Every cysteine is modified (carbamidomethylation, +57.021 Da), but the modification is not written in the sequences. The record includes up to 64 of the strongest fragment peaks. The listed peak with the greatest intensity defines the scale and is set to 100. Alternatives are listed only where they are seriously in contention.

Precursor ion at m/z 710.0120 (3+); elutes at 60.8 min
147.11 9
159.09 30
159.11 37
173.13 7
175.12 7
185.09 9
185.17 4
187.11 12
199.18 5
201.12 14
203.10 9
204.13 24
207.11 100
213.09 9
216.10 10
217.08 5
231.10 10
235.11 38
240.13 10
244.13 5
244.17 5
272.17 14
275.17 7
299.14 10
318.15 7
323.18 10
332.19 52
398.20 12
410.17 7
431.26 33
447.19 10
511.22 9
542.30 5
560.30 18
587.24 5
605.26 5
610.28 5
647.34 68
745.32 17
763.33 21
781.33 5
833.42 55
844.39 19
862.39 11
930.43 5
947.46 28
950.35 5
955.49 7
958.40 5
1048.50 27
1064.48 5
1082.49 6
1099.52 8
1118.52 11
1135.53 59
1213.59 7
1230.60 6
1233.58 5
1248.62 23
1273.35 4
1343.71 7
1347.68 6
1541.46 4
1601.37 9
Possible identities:
* SFTESAGTVLSTNWSEVGAGK	secure, 99%
PTMs: none | Elemental formula: C92H142N24O34 | Calculated mass: 2127.0120 Da | Error: +1.0 ppm | Explained intensity: 74% | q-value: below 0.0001 | Protein: Putative chaperone binding protein (A0A3Q0KC80) | Residues: 164-184 | Precursor neutral mass: 2127.014 Da
Labelled peaks: {"y(1)": 147.11, "immonium W": 159.09, "TV-CO internal": 173.13, "y(2)-NH3": 187.11, "TV internal": 201.12, "TE-CO internal": 203.10, "y(2)": 204.13, "a(2)": 207.11, "TE-H2O internal": 213.09, "TN internal": 216.10, "ES internal": 217.08, "TE internal": 231.10, "b(2)": 235.11, "y(3)": 275.17, "b(3)-H2O": 318.15, "y(4)": 332.19, "y(5)": 431.26, "b(4)-H2O": 447.19, "y(6)-H2O": 542.30, "y(6)": 560.30, "b(6)-H2O": 605.26, "y(7)": 647.34, "b(8)-H2O": 763.33, "b(8)": 781.33, "y(8)": 833.42, "b(9)-H2O": 862.39, "y(9)-NH3": 930.43, "y(9)": 947.46, "y(10)": 1048.50, "y(11)-NH3": 1118.52, "y(11)": 1135.53, "y(12)-H2O": 1230.60, "y(12)": 1248.62, "y(13)": 1347.68}

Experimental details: The sample was taken from Schistosoma mansoni. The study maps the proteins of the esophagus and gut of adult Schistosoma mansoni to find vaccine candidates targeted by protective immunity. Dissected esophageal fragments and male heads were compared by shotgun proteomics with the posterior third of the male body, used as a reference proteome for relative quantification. Conditions of this sample: material: esophageal fragment; time: adult, 45 days after mouse infection. Proteolytic enzyme: trypsin.